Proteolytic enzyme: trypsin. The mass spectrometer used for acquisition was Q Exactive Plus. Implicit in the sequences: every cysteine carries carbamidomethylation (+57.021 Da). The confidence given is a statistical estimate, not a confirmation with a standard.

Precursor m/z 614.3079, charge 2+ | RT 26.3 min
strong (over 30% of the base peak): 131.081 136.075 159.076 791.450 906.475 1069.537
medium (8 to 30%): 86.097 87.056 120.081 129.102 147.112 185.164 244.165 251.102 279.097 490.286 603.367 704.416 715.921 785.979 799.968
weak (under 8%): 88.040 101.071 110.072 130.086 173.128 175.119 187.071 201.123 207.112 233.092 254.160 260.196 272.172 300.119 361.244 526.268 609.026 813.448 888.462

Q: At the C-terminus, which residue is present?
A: That is lysine (K).

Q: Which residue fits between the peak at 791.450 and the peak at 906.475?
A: It works out to 115.025, which fits aspartate (D) (residue mass 115.027).

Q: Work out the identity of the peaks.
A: y1 +K (147.11), y2 +L (260.20), y3 +T (361.24), y4 +E (490.29), y5 +I (603.37), y6 +T (704.42), y7 +S (791.45), y8 +D (906.48), y9 +Y (1069.54), b2 +SA (159.08), y1-18 (129.10), y1-17 (130.09), y8-18 (888.46), y9-18^2+ (526.27), a2 (131.08), int(YD-28) (251.10), int(YD) (279.10), imm(L/I) (86.10), imm(D) (88.04), imm(Y) (136.08)

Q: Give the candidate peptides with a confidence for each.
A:
* SAYDSTIETLK: 99%

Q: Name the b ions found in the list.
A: b2.